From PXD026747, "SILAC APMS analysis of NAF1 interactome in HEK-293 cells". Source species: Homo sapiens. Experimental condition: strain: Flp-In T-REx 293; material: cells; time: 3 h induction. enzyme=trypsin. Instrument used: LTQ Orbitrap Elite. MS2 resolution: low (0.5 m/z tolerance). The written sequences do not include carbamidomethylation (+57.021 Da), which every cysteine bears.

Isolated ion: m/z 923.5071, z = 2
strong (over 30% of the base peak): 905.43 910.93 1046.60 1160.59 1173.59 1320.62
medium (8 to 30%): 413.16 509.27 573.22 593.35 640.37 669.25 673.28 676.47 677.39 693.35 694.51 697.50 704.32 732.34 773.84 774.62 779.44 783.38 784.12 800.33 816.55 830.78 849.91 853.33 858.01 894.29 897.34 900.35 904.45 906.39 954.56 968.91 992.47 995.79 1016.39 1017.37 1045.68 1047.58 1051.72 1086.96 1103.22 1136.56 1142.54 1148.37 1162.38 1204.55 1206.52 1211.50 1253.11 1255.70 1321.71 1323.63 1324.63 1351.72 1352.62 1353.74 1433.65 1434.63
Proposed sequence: WLLLCNPGLADTIVEK[Label:2H(4)], secure, 99%
Modified residues: a SILAC label on K16
Mass error: -0.6 ppm
Matched intensity: 29%
Bonds covered: 9 of 15
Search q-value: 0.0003
Protein match: Glycogen phosphorylase, brain form (PYGB, P11216)
Position in protein: 492-507
Measured neutral mass: 1845.000 Da
Identified fragments: 413.16: b3 | 593.35: y5 | 773.84: y14^2 | 779.44: y7 | 783.38: b6-NH3 | 800.33: b6 | 897.34: b7 | 954.56: b8 | 1046.60: y10 | 1047.58: y10 iso1 | 1142.54: y11-H2O | 1160.59: y11 | 1320.62: y12 | 1321.71: y12 iso1 | 1433.65: y13 | 1434.63: y13 iso1